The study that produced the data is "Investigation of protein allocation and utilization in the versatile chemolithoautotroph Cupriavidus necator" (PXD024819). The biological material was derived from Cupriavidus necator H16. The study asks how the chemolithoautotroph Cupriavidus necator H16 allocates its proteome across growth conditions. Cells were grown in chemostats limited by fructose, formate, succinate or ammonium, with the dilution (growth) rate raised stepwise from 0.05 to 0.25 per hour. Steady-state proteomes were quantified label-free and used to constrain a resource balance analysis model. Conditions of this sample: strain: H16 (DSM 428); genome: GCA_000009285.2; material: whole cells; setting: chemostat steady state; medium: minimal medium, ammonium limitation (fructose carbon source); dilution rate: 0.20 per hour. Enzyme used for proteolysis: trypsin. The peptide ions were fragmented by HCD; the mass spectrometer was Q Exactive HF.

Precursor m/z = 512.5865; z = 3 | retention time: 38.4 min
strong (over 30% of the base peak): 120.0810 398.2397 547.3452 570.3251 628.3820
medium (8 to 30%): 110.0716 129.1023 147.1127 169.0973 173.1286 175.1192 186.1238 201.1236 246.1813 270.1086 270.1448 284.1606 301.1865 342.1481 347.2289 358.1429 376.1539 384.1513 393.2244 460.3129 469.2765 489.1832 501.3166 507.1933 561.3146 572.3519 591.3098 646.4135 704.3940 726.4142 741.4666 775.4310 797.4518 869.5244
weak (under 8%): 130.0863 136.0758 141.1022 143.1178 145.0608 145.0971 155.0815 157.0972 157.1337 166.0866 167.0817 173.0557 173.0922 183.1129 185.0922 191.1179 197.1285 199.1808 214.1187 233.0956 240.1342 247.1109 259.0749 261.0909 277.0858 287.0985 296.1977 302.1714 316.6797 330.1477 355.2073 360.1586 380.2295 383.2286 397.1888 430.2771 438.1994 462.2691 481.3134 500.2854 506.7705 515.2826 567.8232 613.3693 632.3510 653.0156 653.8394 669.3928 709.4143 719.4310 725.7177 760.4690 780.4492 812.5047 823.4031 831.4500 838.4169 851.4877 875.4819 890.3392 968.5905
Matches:
* EM[Oxidation]VMPGDNVSITVK (65%)
* EMVM[Oxidation]PGDNVSITVK (35%)
Protein's organism: Cupriavidus necator
Peak labels, taking the likeliest candidate: 147.11 y1 +K, 246.18 y2 +V, 347.23 y3 +T, 460.31 y4 +I, 547.35 y5 +S, 646.41 y6 +V, 875.48 y8 +DN, 515.28 y10++ +PG, 277.09 b2 +EM[Oxidation], 376.15 b3 +V, 507.19 b4 +M, 890.34 b8, 129.10 y1-H2O, 130.09 y1-NH3, 506.77 y10-NH3++, 259.07 b2-H2O, 358.14 b3-H2O, 489.18 b4-H2O, 270.11 PGD internal, 284.16 SIT-H2O internal, 287.10 GDN internal, 302.17 SIT internal, 384.15 PGDN internal
Further peaks fit a co-eluting peptide: KPVVGFIAGVTAPPGK (3+), giving 301.19 y3, 398.24 y4, 469.28 y5, 481.31 b5, 570.33 y6, 628.38 b6, 669.39 y7, 726.41 y8, 741.47 b7, 797.45 y9, 812.50 b8, 869.52 b9, 968.59 b10